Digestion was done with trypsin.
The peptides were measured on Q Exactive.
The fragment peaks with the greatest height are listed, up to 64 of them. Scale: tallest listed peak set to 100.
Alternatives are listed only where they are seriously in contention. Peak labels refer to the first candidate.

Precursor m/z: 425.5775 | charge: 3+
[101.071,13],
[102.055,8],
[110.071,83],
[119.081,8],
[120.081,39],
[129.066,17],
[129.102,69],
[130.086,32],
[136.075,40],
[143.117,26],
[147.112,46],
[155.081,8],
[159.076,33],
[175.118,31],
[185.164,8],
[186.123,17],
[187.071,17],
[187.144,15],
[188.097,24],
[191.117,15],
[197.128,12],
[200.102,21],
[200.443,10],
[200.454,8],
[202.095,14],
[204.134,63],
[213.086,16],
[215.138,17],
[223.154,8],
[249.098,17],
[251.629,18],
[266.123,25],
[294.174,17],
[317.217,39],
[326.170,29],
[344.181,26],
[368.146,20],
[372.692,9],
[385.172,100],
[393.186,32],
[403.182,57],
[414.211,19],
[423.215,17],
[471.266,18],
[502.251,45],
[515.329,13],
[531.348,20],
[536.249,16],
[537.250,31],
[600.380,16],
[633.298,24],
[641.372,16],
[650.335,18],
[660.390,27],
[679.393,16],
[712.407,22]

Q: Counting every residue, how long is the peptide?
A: Peptide length = 11 residues.

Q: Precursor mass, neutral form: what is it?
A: In daltons, 1273.711, from (m/z − 1.00728) × 3.

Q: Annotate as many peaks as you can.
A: 385.172 b(3)-H2O; 110.071 H immonium; 129.102 y(1)-H2O; 204.134 y(2); 403.182 b(3); 147.112 y(1); 502.251 b(4); 317.217 y(3); 130.086 y(1)-NH3; 326.170 IET-H2O internal; 660.390 y(6); 344.181 IET internal; 266.123 b(2); 531.348 y(5); 414.211 b(7)-H2O++; 251.629 b(4)++; 186.123 y(2)-H2O; 215.138 TL internal; 249.098 b(2)-NH3; 423.215 b(7)++; 187.144 TL-CO internal; 202.095 b(3)++; 101.071 Q immonium; 197.128 TL-H2O internal; 372.692 b(6)++; 102.055 E immonium

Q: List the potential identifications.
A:
- HQHVIETLIGK [0.99]

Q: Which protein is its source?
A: T-complex protein 1 subunit epsilon (CCT5, F1MWD3), residues 503 to 513.

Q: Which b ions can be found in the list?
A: b2, b3, b4, b6 and b7.

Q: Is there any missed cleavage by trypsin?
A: No.

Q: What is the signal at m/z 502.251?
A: m/z 502.251 is identified as b(4), representing the first 4 residues (HQHV), charge 1+.